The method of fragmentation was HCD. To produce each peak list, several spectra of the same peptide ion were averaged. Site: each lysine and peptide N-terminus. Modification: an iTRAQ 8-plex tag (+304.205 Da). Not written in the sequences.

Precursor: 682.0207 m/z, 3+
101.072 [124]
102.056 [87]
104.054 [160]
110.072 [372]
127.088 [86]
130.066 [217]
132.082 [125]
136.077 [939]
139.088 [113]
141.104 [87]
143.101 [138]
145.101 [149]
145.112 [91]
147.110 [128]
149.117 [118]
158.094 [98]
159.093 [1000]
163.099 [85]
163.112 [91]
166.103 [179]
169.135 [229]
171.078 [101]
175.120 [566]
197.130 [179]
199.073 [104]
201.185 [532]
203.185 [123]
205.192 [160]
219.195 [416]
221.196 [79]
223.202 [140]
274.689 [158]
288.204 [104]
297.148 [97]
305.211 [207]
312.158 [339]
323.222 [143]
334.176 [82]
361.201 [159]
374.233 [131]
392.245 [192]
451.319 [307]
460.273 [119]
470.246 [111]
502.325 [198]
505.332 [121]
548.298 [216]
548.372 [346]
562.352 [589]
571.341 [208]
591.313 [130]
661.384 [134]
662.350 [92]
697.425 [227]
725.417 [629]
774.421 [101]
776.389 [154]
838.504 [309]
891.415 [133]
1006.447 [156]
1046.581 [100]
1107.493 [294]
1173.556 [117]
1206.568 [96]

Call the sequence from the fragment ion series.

Precursor neutral mass is 2043.040 Da (m/z 682.0207, charge state 3+).

The y series goes from the C-terminus, and its starting value is water plus a proton (19.018):
y1 175.120: +156.102 = R
y2 361.201: +186.081 = W
y3 460.273: +99.072 = V
y4 591.313: +131.040 = M
y5 662.350: +71.037 = A
y6 776.389: +114.039 = N
y7 891.415: +115.026 = D
y8 1006.447: +115.032 = D
y9 1107.493: +101.046 = T
y10 1206.568: +99.075 = V
Remaining mass between the last y ion and MH+: 837.48 = an unread stretch

Stepping through the b ions from the N-terminus, beginning from a proton (1.007):
b1 392.245: +391.238 = S with the terminal +304.21
b2 505.332: +113.087 = L/I
b3 562.352: +57.020 = G
b4 725.417: +163.065 = Y
b5 838.504: +113.087 = L/I

Sequence matched: SIGYLVTDDNAMVWR (theoretical mass 2043.040 Da). Caveat: nothing in these steps tells L from I.

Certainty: near certain
Annotation: 159.09 immonium W | 136.08 immonium Y | 725.42 b4 | 562.35 b3 | 175.12 y1 | 838.50 b5 | 1107.49 y9 | 697.43 a4 | 305.21 intact tag | 392.25 b1 | 104.05 immonium M | 361.20 y2 | 1006.45 y8 | 776.39 y6 | 891.42 y7 | 591.31 y4 | 505.33 b2 | 460.27 y3 | 158.09 y1-NH3 | 1206.57 y10 | 662.35 y5 | 334.18 internal IGY